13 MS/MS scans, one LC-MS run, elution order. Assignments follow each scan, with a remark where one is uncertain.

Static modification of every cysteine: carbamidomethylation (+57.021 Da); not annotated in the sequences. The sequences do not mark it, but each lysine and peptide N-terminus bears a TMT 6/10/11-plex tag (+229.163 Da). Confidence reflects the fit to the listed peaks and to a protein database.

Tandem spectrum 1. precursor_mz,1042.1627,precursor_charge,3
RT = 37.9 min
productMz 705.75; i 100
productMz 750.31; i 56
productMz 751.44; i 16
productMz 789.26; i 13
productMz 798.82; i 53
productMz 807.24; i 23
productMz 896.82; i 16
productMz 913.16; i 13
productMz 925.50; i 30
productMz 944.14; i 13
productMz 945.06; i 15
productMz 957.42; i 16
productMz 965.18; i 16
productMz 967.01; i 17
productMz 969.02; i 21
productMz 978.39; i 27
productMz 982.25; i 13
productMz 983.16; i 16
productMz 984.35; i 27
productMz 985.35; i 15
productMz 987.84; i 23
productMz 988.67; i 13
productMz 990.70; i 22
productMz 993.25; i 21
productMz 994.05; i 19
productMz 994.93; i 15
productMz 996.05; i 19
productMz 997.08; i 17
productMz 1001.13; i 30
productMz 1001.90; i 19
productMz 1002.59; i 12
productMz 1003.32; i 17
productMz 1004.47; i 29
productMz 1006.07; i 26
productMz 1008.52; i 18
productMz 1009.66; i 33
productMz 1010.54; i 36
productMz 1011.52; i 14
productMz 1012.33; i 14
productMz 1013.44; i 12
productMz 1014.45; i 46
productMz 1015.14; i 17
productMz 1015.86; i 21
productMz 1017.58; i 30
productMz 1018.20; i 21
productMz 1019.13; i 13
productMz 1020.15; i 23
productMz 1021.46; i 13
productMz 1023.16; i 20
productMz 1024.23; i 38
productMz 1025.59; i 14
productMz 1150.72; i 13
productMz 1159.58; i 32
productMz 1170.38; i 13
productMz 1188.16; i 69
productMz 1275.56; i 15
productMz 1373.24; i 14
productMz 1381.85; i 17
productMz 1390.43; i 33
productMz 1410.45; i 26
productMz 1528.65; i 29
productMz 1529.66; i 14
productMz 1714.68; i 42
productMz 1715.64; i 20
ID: GP[+15.9949]PGPVGPP[+15.9949]GSNGPVGEP[+15.9949]GPEGPAGNDGTP[+15.9949]GR (20%); else GPP[+15.9949]GPVGP[+15.9949]PGSNGPVGEP[+15.9949]GPEGPAGNDGTP[+15.9949]GR (20%)
Too few site-determining ions to place the modification firmly.
Peak identities for the leading candidate:
705.75: y15 2+
750.31: b6
751.44: b6 13C
789.26: y8
798.82: y17 2+
807.24: b7
896.82: y19 2+
925.50: y20 2+
957.42: y10
982.25: y21 2+ or b20-H2O 2+
1014.45: y11
1017.58: b9 or y22-NH3 2+
1159.58: y25 2+
1188.16: y26 2+
1275.56: b12
1390.43: b29 2+
1410.45: y15
1528.65: b15
1529.66: b15 13C
1714.68: b17
1715.64: b17 13C

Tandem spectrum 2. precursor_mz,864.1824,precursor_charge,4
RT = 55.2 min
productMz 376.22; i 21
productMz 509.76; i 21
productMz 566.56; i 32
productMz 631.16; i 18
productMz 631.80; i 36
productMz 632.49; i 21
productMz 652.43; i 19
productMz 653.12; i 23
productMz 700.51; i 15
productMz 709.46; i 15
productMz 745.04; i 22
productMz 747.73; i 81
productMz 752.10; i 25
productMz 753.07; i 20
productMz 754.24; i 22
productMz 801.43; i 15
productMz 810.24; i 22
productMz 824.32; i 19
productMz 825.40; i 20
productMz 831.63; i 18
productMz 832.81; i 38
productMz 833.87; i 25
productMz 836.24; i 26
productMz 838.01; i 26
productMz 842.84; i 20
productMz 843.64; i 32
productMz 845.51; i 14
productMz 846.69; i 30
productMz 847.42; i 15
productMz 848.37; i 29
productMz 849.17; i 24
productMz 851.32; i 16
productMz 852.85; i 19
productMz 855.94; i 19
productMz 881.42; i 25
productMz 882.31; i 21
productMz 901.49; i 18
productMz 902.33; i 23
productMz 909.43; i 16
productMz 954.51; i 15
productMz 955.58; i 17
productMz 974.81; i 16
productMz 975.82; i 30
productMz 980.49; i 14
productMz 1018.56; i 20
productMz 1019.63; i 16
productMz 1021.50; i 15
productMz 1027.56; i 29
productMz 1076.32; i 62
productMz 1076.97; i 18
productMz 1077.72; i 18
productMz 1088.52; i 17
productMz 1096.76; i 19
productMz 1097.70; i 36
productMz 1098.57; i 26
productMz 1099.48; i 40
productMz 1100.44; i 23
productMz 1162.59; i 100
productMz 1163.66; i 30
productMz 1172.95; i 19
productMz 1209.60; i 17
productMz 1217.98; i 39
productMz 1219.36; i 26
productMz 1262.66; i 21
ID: unidentified

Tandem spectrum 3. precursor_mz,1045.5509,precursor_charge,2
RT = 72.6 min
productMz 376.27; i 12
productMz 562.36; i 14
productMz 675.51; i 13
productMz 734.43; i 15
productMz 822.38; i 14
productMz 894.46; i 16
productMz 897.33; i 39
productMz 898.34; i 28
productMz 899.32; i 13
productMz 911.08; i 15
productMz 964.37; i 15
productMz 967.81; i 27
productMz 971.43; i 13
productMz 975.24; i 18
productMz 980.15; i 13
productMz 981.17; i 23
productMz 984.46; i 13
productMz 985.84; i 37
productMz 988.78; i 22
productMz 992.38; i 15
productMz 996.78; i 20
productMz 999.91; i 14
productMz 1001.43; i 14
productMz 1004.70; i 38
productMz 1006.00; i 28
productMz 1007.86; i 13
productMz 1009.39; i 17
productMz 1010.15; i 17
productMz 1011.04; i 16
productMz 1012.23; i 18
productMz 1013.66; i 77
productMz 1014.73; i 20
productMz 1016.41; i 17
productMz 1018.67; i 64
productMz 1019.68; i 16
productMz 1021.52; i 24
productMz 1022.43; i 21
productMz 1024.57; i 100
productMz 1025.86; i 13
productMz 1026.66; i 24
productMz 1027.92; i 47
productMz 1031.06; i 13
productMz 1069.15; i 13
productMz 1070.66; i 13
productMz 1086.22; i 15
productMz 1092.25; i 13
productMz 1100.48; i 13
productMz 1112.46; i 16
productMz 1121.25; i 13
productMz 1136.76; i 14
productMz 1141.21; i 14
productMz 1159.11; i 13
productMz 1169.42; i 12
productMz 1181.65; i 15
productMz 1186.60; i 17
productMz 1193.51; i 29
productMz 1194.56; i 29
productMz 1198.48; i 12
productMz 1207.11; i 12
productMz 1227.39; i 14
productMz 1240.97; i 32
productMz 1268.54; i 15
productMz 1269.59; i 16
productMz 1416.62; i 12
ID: FNALFAQGN[+0.9840]YSEAAK (80%)
Peak identities:
376.27: y1
562.36: b3
675.51: b4
734.43: y5
822.38: b5
897.33: y6
898.34: y6 13C
1012.23: y7
1021.52: b7
1193.51: b9
1268.54: y10

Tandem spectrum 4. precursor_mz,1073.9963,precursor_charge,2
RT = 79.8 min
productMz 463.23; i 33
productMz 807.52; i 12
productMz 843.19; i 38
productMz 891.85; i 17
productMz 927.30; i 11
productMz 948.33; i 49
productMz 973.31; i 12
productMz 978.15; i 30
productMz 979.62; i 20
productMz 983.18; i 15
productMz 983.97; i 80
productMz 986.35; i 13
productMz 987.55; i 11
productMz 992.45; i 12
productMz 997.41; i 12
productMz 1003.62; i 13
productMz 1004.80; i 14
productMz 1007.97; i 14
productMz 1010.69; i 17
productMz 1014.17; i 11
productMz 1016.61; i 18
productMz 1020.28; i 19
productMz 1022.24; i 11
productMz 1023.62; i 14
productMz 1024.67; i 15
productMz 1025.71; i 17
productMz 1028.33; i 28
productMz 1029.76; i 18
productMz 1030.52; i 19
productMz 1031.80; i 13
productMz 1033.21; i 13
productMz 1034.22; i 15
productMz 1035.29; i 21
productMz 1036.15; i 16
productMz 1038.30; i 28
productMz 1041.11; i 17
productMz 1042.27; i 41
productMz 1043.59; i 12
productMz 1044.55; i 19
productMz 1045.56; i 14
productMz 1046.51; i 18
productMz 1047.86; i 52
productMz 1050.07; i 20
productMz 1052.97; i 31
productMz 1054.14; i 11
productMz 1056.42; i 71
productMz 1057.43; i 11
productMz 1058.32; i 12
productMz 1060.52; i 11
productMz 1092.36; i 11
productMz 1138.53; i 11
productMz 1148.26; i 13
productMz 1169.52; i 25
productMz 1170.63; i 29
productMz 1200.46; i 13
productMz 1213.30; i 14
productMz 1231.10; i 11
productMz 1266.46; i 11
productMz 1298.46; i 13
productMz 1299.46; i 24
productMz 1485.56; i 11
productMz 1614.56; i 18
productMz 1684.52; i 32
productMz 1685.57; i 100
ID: DYCGSMIIEGEEAPIAY (65%)
Peak identities:
463.23: y4
1028.33: a7
1056.42: b7
1057.43: b7 13C
1169.52: b8
1298.46: b9

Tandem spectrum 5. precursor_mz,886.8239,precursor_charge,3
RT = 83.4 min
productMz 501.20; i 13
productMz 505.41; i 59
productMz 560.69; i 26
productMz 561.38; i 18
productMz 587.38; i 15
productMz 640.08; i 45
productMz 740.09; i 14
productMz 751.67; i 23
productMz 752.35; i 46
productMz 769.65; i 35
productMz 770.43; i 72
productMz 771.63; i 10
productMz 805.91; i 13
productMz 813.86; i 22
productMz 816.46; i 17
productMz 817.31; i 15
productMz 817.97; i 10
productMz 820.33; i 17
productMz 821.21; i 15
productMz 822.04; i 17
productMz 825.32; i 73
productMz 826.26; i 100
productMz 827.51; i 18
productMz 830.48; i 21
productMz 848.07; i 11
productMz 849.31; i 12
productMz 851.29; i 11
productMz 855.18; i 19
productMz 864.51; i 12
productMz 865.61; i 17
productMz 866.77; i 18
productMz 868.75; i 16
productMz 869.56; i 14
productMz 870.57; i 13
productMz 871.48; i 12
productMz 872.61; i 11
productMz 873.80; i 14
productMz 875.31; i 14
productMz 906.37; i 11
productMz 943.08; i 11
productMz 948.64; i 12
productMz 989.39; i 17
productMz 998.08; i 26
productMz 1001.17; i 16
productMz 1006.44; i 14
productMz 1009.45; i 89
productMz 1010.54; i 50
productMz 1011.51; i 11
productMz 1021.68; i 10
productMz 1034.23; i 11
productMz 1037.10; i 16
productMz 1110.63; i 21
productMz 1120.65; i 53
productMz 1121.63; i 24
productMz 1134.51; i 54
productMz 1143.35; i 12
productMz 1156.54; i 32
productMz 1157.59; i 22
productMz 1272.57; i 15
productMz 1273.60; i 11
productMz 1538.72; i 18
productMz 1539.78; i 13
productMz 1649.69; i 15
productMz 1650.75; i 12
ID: LHLAGVSVNPN[+0.9840]GLFPPVEFPAPR (65%)
Peak identities:
505.41: y9 2+
560.69: b9 2+
587.38: y5
752.35: b13 2+
769.65: y14 2+
816.46: b14-H2O 2+
820.33: b6
825.32: b14 2+
873.80: b15 2+
998.08: y19 2+
1006.44: b8
1009.45: y9
1010.54: y9 13C
1120.65: b9
1121.63: b9 13C
1156.54: y10
1157.59: y10 13C
1538.72: y14
1539.78: y14 13C
1649.69: b14
1650.75: b14 13C

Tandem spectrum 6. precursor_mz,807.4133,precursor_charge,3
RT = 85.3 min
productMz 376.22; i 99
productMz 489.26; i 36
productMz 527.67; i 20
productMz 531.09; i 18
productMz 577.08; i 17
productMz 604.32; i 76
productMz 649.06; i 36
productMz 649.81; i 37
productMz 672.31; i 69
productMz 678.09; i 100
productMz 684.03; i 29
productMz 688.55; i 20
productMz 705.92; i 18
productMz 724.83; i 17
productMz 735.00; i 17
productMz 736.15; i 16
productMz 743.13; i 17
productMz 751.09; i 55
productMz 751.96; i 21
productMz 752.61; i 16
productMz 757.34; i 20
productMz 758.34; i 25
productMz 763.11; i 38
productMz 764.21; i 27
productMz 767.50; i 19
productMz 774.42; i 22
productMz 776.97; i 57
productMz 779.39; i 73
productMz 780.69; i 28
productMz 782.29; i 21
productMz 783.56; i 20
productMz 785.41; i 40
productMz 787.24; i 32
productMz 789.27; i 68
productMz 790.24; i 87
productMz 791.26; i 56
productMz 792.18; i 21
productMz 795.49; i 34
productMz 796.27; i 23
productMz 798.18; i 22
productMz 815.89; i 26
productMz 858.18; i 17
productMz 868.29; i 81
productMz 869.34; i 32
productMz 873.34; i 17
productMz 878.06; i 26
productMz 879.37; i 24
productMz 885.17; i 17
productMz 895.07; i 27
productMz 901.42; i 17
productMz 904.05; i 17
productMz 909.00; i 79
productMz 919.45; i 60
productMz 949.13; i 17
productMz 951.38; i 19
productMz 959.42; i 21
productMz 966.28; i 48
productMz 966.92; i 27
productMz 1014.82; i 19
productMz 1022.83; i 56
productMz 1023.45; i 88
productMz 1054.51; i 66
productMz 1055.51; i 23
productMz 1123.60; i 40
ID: NNVN[+0.9840]PVWNEGFEWDLK (35%); else N[+0.9840]NVNPVWNEGFEWDLK (30%); else NN[+0.9840]VNPVWNEGFEWDLK (30%)
Too few site-determining ions to place the modification firmly.
Peak identities for the leading candidate:
376.22: y1
489.26: y2
604.32: y3
649.81: b9 2+
672.31: b4
678.09: b10 2+
684.03: y9 2+
776.97: y10 2+
815.89: b12 2+
868.29: b6
869.34: b6 13C
901.42: y5-H2O
909.00: b13 2+
919.45: y5
966.28: b14 2+
1023.45: b15 2+
1054.51: b7
1055.51: b7 13C
1123.60: y7

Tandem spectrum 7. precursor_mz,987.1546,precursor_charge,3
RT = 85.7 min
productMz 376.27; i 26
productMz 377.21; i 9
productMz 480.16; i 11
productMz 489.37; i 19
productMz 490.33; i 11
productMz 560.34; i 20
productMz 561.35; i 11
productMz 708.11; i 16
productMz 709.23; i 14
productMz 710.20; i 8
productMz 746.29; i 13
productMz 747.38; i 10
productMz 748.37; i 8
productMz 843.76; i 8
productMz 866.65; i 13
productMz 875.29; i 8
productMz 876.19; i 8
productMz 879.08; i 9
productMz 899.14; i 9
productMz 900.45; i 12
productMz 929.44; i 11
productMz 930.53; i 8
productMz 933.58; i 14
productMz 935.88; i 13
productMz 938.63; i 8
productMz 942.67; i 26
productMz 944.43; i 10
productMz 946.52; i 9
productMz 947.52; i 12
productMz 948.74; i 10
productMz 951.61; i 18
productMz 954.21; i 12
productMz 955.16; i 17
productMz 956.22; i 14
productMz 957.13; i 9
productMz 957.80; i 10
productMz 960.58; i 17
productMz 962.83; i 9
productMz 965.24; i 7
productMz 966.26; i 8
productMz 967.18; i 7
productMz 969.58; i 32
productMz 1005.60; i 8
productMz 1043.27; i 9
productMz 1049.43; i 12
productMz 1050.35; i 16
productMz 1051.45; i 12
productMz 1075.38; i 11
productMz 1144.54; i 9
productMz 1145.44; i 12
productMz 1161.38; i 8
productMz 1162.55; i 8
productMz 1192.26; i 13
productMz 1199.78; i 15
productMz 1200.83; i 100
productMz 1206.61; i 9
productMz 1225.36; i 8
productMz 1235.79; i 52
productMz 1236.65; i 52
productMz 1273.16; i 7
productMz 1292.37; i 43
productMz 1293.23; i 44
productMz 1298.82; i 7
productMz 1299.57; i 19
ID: SYPMPDEPFCTELSAEQ[+0.9840]WALK selected as M+1 (45%); else SYPMPDEPFCTELSAEQWALK selected as M+2 (45%)
Deamidation and a 13C precursor both add about 1 Da.
Peak identities for the leading candidate:
376.27: y1
377.21: y1 13C
480.16: b2
489.37: y2
560.34: y3
708.11: b4
746.29: y4
875.29: y5
899.14: b13 2+
933.58: b14-H2O 2+
942.67: b14 2+
1049.43: b7
1075.38: y7
1144.54: y8-H2O
1162.55: y8
1235.79: b19 2+
1292.37: b20 2+

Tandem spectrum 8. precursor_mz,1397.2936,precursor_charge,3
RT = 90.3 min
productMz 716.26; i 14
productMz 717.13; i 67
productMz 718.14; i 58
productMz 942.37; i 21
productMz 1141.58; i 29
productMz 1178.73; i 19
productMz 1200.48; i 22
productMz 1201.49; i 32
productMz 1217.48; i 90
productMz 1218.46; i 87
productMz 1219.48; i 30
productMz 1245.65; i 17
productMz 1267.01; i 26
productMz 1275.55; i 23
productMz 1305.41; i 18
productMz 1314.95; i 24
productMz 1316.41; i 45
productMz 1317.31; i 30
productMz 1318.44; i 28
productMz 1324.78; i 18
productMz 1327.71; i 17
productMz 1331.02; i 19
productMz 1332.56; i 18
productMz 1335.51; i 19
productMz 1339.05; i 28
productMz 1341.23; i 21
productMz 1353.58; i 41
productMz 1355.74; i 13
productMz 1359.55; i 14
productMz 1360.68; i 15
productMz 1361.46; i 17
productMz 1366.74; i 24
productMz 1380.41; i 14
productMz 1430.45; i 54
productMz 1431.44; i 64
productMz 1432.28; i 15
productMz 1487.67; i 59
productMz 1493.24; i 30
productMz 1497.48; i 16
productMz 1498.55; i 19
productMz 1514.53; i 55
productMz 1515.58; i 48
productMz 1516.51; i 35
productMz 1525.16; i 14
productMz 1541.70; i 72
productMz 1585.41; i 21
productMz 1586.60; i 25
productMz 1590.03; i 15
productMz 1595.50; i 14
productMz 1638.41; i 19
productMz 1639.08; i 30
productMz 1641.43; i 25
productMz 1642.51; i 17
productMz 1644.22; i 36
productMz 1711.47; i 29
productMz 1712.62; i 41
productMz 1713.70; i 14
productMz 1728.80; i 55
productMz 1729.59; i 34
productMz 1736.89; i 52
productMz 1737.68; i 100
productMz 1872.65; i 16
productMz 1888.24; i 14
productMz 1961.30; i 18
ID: EDQDPGACDVNPLACLSETAACAPSLPAFSHGGFFHN selected as M+1 (45%); else EDQDPGACDVNPLACLSETAACAPSLPAFSHGGFFHN[+0.9840] (35%)
Peak identities for the leading candidate:
717.13: b4
942.37: b7
1217.48: y11
1218.46: y11 13C
1275.55: y24 2+
1316.41: b10
1317.31: b10 13C
1380.41: y26 2+
1430.45: b11
1497.48: y14-NH3
1514.53: y14
1515.58: y14 13C
1585.41: y15
1586.60: y15 13C
1644.22: b29 2+
1711.47: b14
1736.89: y33 2+

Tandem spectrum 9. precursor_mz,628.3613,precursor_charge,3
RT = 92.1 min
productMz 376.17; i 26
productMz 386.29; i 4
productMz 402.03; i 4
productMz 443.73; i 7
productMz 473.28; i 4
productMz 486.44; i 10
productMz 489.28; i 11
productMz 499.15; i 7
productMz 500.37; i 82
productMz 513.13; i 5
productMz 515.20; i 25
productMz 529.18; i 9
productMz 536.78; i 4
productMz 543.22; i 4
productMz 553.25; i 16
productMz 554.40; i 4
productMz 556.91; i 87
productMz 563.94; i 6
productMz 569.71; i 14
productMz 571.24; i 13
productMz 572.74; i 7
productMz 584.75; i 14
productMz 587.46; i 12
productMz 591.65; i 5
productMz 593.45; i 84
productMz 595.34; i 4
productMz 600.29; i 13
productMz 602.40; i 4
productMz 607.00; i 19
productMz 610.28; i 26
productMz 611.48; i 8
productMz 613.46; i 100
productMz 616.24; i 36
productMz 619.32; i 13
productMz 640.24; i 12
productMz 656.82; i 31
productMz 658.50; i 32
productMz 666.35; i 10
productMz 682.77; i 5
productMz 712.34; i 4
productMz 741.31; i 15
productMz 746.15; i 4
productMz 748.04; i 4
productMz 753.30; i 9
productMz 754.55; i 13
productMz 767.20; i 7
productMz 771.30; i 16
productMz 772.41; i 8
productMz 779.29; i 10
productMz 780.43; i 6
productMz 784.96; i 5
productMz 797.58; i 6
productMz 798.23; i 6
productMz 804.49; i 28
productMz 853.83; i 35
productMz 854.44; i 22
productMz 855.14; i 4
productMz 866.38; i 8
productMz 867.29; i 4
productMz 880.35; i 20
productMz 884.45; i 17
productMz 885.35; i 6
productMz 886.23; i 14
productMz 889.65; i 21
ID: DQAVENILLSPVVVAS (90%)
Modified residues: only the fixed ones; Error: +0.3 ppm
Peak identities:
473.28: b2
500.37: b7 2+
553.25: y6-H2O
554.40: y6-H2O 13C
556.91: b8 2+
571.24: y6
613.46: b9 2+
640.24: y7-H2O
656.82: b10 2+
658.50: y7
771.30: y8
804.49: b13 2+
853.83: b14 2+
884.45: y9
885.35: y9 13C
886.23: b6
889.65: b15 2+

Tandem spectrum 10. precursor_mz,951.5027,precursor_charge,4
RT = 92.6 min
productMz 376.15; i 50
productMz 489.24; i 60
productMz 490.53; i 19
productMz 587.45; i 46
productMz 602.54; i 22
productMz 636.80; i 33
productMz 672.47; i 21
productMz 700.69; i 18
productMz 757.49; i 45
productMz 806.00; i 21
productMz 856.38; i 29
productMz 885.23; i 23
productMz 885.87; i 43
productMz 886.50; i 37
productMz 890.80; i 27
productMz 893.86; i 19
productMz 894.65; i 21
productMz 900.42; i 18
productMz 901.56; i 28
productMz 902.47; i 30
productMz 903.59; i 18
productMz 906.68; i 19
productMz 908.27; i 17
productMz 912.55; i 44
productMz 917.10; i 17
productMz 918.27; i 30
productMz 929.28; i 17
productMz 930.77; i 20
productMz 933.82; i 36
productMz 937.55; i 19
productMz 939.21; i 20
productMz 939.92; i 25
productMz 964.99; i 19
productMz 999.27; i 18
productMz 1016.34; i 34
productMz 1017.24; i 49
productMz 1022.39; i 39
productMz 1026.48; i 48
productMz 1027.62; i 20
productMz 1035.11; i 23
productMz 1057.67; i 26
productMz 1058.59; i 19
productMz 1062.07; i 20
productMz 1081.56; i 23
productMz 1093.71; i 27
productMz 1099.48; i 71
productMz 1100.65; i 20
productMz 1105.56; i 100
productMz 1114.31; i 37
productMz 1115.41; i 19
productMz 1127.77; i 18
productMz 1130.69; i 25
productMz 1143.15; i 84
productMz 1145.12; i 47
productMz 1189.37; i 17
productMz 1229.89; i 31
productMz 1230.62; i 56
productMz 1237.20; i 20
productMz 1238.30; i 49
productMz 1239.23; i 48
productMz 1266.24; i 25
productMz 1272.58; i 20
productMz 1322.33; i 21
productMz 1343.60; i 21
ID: LAGGNDVGIFVAGIQEGTSAEQEGLQEGDQILK selected as M+1 (90%)
Modified residues: only the fixed ones
Peak identities:
376.15: y1
489.24: y2
636.80: y9 2+ or b11 2+
856.38: b7
885.87: b16 2+
893.86: y14 2+
902.47: y6
903.59: y6 13C
937.55: y15 2+
964.99: b18 2+
1016.34: y17 2+
1026.48: b9
1027.62: b9 13C
1035.11: b20-H2O 2+
1099.48: b21-H2O 2+
1145.12: y19 2+
1230.62: y21 2+
1237.20: b23 2+
1272.58: y9 or b11
1322.33: b25 2+
1343.60: b12

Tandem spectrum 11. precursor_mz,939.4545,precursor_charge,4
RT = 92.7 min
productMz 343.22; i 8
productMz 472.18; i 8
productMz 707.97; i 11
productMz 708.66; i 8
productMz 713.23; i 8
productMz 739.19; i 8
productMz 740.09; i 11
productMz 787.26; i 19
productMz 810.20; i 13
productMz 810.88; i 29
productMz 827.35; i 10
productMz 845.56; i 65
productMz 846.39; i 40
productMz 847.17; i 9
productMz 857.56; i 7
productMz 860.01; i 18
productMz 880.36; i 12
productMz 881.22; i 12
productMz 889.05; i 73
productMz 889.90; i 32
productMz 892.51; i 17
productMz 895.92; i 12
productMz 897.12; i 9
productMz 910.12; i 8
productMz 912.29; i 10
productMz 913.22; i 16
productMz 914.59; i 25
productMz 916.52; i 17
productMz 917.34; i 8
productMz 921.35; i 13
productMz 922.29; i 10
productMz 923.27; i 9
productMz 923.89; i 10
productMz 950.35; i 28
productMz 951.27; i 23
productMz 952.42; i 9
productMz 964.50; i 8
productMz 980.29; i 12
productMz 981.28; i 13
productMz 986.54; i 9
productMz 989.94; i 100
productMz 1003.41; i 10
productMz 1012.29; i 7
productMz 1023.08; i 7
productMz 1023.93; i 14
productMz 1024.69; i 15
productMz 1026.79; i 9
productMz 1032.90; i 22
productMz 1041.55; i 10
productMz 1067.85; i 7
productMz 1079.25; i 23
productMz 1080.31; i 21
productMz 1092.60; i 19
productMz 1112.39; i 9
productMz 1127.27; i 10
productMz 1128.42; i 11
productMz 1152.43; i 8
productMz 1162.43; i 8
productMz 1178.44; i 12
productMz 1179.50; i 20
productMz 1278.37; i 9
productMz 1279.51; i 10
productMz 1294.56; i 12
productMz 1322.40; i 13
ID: LPSSVAQESSSMWASLSSPDAEVVEPDFSSIER selected as M+1 (75%); else LPSSVAQ[+0.9840]ESSSMWASLSSPDAEVVEPDFSSIER (10%)
Deamidation and a 13C precursor both add about 1 Da.
Peak identities for the leading candidate:
343.22: b1
713.23: b5
739.19: y13 2+
845.56: y15 2+
889.05: y16 2+
950.35: y8
989.94: b17 2+
1032.90: y19 2+ or b18 2+
1041.55: b8
1067.85: y20 2+
1128.42: b9
1178.44: y10

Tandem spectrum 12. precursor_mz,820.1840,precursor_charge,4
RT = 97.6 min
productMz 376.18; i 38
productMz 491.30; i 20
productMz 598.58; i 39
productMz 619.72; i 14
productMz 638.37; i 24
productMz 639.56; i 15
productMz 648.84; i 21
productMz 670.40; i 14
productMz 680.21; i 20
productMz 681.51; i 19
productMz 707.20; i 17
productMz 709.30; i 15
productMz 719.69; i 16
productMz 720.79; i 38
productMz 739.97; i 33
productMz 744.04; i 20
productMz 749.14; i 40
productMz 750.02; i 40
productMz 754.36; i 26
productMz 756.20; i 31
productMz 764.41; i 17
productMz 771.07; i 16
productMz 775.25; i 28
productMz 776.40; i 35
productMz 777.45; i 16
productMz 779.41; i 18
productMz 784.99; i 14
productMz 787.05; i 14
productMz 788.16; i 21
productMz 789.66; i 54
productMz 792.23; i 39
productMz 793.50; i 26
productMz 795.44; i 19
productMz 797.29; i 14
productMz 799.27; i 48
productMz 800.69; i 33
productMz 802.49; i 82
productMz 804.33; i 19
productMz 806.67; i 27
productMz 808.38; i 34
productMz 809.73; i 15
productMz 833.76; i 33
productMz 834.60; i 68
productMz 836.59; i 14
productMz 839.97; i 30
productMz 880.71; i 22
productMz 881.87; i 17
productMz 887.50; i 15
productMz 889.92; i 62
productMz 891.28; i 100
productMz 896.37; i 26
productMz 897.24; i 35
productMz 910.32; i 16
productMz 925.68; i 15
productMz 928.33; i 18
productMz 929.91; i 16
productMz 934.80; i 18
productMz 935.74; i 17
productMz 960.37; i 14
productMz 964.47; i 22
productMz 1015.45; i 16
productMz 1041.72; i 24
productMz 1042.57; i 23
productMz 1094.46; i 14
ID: KYSNEDTLSVALPYFWEHFDK selected as M+1 (75%); else KYSN[+0.9840]EDTLSVALPYFWEHFDK (10%)
Deamidation and a 13C precursor both add about 1 Da.
Peak identities for the leading candidate:
376.18: y1
491.30: y2
598.58: b6 2+
638.37: y3
648.84: b7 2+
749.14: b9 2+ or y9 2+
775.25: y4
833.76: b11 2+
891.28: y12 2+
1041.72: y15 2+

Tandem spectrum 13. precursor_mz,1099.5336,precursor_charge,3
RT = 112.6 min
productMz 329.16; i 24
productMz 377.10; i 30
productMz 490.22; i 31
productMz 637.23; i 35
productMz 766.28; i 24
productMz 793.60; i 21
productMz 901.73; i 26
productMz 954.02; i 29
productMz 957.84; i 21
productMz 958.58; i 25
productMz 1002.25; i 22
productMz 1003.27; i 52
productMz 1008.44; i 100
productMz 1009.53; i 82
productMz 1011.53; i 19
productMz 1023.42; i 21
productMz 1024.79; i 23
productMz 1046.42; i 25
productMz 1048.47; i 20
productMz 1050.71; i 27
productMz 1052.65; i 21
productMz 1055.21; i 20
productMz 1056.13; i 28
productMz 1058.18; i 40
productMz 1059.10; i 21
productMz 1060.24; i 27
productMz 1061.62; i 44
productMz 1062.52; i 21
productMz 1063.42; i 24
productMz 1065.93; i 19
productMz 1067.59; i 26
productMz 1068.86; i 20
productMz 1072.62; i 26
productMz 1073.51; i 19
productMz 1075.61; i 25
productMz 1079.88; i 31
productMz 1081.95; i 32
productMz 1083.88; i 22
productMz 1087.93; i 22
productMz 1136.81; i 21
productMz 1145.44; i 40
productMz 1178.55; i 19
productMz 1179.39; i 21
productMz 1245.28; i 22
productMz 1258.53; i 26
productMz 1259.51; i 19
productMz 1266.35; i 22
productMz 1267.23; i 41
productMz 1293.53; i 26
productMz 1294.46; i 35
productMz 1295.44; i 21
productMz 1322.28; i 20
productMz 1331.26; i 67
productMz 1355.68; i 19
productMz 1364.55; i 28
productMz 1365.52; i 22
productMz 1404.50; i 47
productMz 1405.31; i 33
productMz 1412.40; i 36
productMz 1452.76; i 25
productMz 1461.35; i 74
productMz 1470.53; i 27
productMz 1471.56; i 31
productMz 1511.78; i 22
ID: VPSSS[+79.9663]YGAGELLDFSLADAVNQEFLTTR (30%); else VPSS[+79.9663]SYGAGELLDFSLADAVNQEFLTTR (25%); else VPS[+79.9663]SSYGAGELLDFSLADAVNQEFLTTR (25%); else VPSSSY[+79.9663]GAGELLDFSLADAVNQEFLTTR (5%)
Too few site-determining ions to place the modification firmly.
Peak identities for the leading candidate:
329.16: b1
377.10: y3
490.22: y4
637.23: y5
766.28: y6
957.84: b16-H2O 2+
1002.25: b17 2+
1008.44: y8
1009.53: y8 13C
1046.42: b19-H3PO4 2+
1145.44: b20 2+
1178.55: y10
1293.53: y11
1364.55: y12
1365.52: y12 13C
1404.50: b24 2+
1470.53: b12
1471.56: b12 13C

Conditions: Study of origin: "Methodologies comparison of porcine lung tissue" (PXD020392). The sample material stems from Sus scrofa domesticus. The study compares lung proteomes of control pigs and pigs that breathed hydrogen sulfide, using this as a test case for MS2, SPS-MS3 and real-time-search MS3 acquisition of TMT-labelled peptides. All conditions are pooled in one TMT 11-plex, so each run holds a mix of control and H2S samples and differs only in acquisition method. Recorded for this sample: material: lung tissue; tmt mix: control and hydrogen sulfide inhalation lung samples; fraction: fraction 4. Digestion was done with trypsin. Note that the data were acquired on Orbitrap Fusion Lumos with CID fragmentation. The fragment scans are low resolution (about ±0.5 m/z).